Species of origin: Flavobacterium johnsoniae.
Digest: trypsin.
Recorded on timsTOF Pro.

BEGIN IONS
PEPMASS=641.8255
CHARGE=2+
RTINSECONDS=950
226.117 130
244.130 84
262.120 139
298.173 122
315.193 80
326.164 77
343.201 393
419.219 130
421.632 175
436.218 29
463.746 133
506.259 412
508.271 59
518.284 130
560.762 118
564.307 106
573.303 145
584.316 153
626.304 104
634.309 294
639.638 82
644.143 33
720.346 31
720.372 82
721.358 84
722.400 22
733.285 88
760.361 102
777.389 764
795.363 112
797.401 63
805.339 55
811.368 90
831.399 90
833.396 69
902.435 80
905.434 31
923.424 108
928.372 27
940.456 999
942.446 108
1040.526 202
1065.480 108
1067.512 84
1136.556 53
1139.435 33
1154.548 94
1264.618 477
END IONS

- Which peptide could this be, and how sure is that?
  DKVYGPGNAYAK [99%]

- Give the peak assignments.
  y7: 720.372
y8: 777.389
y9: 940.456
y11++: 584.316
b2: 244.130
b3: 343.201
b4: 506.259
b8: 831.399
b9: 902.435
b10: 1065.480
b11: 1136.556
y8-NH3: 760.361
y9-NH3: 923.424
b2-H2O: 226.117